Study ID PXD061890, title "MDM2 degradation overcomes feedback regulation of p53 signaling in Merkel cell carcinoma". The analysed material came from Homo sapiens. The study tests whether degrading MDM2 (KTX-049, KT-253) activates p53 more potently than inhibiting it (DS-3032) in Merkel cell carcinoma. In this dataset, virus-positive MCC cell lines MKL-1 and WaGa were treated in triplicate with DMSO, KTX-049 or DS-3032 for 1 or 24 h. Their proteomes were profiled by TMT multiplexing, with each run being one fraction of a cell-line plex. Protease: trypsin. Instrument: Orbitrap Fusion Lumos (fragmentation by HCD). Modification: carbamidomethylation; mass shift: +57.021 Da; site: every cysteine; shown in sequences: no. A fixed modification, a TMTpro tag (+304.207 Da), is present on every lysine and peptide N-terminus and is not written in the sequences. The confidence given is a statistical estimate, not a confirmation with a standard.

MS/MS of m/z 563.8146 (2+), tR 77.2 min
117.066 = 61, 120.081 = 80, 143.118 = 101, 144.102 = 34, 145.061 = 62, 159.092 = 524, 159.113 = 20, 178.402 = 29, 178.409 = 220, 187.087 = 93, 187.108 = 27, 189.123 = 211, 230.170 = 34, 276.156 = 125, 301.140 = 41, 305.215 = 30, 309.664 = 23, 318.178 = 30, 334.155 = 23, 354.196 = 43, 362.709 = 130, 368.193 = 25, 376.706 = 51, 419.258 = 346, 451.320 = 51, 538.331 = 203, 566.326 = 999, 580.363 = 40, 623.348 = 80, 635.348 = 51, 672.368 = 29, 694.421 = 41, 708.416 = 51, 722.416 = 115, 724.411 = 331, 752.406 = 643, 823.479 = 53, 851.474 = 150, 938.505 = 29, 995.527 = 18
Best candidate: NFWVSGL, 98%
Modifications: only the fixed ones; Formula: C48[13C]7H80N10[15N]2O13; Error: +0.3 ppm; Share of listed intensity explained: 75%; From protein: Scaffold attachment factor B1 (SAFB, Q15424); Protein's organism: Homo sapiens; Observed mass: 1125.615 Da; Peptide ends: one end was not made by the enzyme; Order not fixed by the main ion series: none
Assignments:
189.123  y2
276.156  y3
419.258  b1
566.326  b2
752.406  b3
851.474  b4
938.505  b5
995.527  b6
538.331  a2
724.411  a3
823.479  a4
117.066  internal-SG-CO
145.061  internal-SG
159.113  internal-VS-CO
187.108  internal-VS
334.155  internal-FW
120.081  immonium F
159.092  immonium W
305.215  whole tag